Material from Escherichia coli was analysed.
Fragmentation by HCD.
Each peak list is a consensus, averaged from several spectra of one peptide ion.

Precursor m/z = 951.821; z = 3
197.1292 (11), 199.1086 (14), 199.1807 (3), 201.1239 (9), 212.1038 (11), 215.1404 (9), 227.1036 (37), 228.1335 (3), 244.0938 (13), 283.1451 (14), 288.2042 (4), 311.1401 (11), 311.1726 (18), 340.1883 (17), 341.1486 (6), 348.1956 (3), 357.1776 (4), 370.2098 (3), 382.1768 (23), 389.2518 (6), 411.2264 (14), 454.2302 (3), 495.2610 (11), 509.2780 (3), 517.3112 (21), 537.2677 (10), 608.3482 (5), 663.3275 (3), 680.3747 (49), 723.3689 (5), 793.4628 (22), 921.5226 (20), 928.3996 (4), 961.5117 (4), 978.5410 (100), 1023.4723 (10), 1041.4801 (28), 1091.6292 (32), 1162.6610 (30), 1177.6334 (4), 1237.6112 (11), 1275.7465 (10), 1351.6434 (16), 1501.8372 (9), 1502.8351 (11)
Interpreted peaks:
197.1292: int. PV
199.1086: int. TP
215.1404: int. TL
227.1036: int. PE
283.1451: a2
288.2042: y2
311.1401: b2
340.1883: int. PEL
348.1956: int. YAL
370.2098: int. ALGQ
382.1768: b3
389.2518: y3
411.2264: int. PELA
495.2610: b4
517.3112: y5
608.3482: b5
680.3747: y6
723.3689: b6
793.4628: y7
921.5226: y8
961.5117: y9-17
978.5410: y9
1023.4723: b9-18
1041.4801: b9
1091.6292: y10
1162.6610: y11
1237.6112: b11
1275.7465: y12
1501.8372: y14
1502.8351: y14 iso1
Potential peptides:
- FYALLDC(+57.02)GTPVN(+0.98)PELALGQIYGATLR - near certain, 99%
PTMs: carbamidomethylation on C7 and deamidation on N12; Elemental formula: C130H201N31O39S; Calculated mass: 2852.4419 Da; Protein: Probable hypoxanthine oxidase XdhD (xdhD, Q46814); Species: Escherichia coli; Residues whose order the peaks leave open: F1-Y2, C7-T9, P10-V11, P13-E14, G22-A23, L25-R26